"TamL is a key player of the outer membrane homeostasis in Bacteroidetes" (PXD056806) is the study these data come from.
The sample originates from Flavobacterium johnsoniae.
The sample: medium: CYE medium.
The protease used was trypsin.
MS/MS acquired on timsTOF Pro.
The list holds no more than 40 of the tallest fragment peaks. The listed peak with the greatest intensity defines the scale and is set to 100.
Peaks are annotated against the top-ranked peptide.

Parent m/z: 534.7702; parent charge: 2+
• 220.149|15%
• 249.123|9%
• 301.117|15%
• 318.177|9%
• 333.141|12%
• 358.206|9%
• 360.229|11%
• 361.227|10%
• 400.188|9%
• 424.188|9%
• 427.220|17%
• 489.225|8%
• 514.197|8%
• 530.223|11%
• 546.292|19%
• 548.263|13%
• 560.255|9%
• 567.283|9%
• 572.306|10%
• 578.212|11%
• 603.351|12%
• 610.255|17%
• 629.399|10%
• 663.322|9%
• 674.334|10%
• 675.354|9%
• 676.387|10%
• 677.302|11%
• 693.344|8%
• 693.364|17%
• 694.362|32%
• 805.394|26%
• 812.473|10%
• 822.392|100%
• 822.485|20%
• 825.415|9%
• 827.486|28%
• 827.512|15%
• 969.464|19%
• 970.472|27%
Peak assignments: 301.117 -> DAN internal | 360.229 -> y3 | 400.188 -> DANV internal | 424.188 -> FEF internal | 546.292 -> y5 | 675.354 -> y6-H2O | 693.364 -> y6 | 805.394 -> y7-NH3 | 822.392 -> y7 | 969.464 -> y8
Match: VFEFDANVK (confident, 99%)
Mods: none; Monoisotopic mass: 1067.5288 Da; Error: -2.7 ppm; Matched intensity: 38%; Bond coverage: 5 of 8; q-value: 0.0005; Protein match: S1 motif domain-containing protein (SAMN05444388_101924, A0A1M5HMM2); Protein positions: 621-629; Order not fixed by the main ion series: D5-A6, N7-K9